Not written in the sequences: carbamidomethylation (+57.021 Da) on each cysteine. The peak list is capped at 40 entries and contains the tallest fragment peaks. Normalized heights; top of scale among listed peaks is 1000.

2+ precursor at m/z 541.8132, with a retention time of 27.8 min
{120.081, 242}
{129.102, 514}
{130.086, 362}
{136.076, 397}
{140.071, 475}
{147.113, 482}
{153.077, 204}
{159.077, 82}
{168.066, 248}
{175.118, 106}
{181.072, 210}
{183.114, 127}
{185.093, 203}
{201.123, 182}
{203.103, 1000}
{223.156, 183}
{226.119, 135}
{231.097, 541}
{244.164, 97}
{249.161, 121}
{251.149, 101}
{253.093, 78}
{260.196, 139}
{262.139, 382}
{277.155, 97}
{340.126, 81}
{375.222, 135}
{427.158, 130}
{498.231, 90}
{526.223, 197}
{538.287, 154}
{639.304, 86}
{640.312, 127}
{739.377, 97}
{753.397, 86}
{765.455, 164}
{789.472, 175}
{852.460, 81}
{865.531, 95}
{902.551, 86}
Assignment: [Carbamyl]-HITSLEVIK (fairly high)
Modified residues: carbamylation on the N-terminus
Precursor error: -1.2 ppm
Bonds covered: 4 of 8
Order taken from the database: T3-V7
Fragment assignments: 129.102 y1-18 | 130.086 y1-17 | 147.113 y1 | 153.077 a1 | 181.072 b1 | 260.196 y2 | 789.472 y7 | 902.551 y8

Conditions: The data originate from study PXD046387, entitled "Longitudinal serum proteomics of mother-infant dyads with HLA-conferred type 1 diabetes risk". In terms of species, the sample is from Homo sapiens. Recorded for this sample: material: serum; clinical group: HLA-conferred type 1 diabetes risk. The protease used was trypsin. These are HCD spectra acquired on Q Exactive HF.